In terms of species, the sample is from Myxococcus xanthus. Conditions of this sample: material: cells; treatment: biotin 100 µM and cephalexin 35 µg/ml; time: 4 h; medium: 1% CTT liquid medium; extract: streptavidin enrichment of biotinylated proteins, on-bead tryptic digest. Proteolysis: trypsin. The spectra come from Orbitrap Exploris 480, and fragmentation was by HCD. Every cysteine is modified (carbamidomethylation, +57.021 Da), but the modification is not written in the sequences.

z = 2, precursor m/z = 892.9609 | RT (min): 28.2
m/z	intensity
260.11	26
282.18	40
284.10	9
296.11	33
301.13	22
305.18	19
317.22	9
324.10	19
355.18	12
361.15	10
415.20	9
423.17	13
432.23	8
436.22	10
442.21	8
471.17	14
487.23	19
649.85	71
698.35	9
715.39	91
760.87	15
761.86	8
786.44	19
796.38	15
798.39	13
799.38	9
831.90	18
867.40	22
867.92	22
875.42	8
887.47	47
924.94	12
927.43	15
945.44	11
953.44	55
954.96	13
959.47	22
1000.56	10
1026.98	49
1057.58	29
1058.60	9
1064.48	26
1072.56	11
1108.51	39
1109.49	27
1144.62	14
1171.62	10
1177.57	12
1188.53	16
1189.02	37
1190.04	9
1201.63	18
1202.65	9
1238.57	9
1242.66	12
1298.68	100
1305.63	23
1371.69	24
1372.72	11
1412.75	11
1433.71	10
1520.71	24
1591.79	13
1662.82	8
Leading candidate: VSWNPGSGITAPPFAAGR
Assignment confidence: secure, 99%
Mods: none
Elemental formula: C81H121N23O23
Monoisotopic mass: 1783.9006 Da
Precursor error: +3.7 ppm
Matched intensity: 33%
Observed mass: 1783.907 Da
Peak identities:
260.11	26	?
282.18	40	?
284.10	9	?
296.11	33	?
301.13	22	?
305.18	19	?
317.22	9	?
324.10	19	?
355.18	12	b3-H2O
361.15	10	?
415.20	9	?
423.17	13	?
432.23	8	?
436.22	10	?
442.21	8	?
471.17	14	?
487.23	19	b4
649.85	71	y14^2+
698.35	9	y7-NH3
715.39	91	y7
760.87	15	?
761.86	8	?
786.44	19	y8
796.38	15	?
798.39	13	?
799.38	9	?
831.90	18	?
867.40	22	?
867.92	22	?
875.42	8	?
887.47	47	y9
924.94	12	?
927.43	15	?
945.44	11	?
953.44	55	?
954.96	13	?
959.47	22	?
1000.56	10	y10
1026.98	49	?
1057.58	29	y11
1058.60	9	?
1064.48	26	?
1072.56	11	?
1108.51	39	?
1109.49	27	?
1144.62	14	y12
1171.62	10	?
1177.57	12	?
1188.53	16	?
1189.02	37	?
1190.04	9	?
1201.63	18	y13
1202.65	9	?
1238.57	9	?
1242.66	12	?
1298.68	100	y14
1305.63	23	?
1371.69	24	?
1372.72	11	?
1412.75	11	y15
1433.71	10	?
1520.71	24	?
1591.79	13	?
1662.82	8	?
Apparently also in the isolation window: VTVCYFGDAAASQGALHETFNMASK, charge 3, m/z 892.41; its peaks: y3 305.18, y4 436.22, y9 1064.48, y10 1177.57, y12 1305.63, y14 1520.71